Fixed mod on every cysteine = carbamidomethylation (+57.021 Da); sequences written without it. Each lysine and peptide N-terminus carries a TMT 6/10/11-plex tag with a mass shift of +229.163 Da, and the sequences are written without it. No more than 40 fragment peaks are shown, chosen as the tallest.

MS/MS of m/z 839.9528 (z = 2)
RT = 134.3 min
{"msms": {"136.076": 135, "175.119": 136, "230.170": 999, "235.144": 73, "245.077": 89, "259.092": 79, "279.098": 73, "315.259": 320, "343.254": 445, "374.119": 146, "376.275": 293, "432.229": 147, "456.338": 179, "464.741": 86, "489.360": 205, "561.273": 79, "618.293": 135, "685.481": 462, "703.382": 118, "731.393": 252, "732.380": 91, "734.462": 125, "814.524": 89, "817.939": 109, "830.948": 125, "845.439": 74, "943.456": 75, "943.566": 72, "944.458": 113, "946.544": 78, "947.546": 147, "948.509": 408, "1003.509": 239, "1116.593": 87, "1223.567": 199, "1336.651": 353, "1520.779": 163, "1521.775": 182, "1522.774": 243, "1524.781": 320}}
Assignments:
y(1): 175.119
tag ion: 230.170
a(1): 315.259
b(1): 343.254
b(2): 456.338
b(4): 731.393
precursor-H2O++: 830.948
b(5): 845.439
y(9): 948.509
b(7): 1003.509
b(8): 1116.593
y(11): 1223.567
y(12): 1336.651
Peptide candidates:
#1 IICDNTGITTVSR, probability 99%
Calculated mass: 1677.8923 Da
Mass error: -0.7 ppm
Explained intensity: 49%
Backbone bonds with an ion: 7 of 12
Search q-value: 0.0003
Neutral mass: 1677.891 Da
Residues whose order the peaks leave open: C3-D4, T6-G7, T9-S12

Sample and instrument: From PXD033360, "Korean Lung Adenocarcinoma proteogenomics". This sample is of Homo sapiens origin. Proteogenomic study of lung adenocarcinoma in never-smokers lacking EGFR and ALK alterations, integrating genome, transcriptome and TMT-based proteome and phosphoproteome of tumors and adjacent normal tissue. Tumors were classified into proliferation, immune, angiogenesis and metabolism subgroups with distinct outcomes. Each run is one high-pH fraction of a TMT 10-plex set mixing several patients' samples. Digestion of the proteins employed trypsin. MS instrument: Q Exactive | fragmentation: HCD.